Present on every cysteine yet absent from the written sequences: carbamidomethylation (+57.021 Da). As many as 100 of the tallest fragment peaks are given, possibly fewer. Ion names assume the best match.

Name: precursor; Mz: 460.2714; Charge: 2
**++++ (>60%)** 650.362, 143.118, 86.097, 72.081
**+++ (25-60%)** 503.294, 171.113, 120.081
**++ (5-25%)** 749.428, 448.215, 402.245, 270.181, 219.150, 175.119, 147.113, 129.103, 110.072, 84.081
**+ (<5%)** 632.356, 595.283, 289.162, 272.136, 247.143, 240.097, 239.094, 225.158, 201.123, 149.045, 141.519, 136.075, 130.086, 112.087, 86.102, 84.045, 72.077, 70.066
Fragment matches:
y1 +R	175.119
y2 +N	289.162
y3 +L	402.245
y4 +T	503.294
y5 +F	650.362
y6 +V	749.428
b2 +GL	171.113
b3 +V	270.181
y2-NH3	272.136
y5-H2O	632.356
a2	143.118
internal VF-CO	219.150
internal VF	247.143
V immonium	72.081
L/I immonium	86.097
R-NH3 immonium	112.087
F immonium	120.081
Likeliest peptide: GLVFTLNR, probability 99%
Modified residues: none
Chemical formula: C42H70N12O11
Matched intensity: 85%
Bonds covered: 6 of 7
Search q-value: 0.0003
Neutral mass: 918.528 Da
Residues whose order the peaks leave open: G1-L2

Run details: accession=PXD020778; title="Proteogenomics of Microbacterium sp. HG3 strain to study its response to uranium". The sample is from Microbacterium sp. Recorded for this sample: strain: HG3. The digestion used trypsin. Note that the instrument was Q Exactive HF.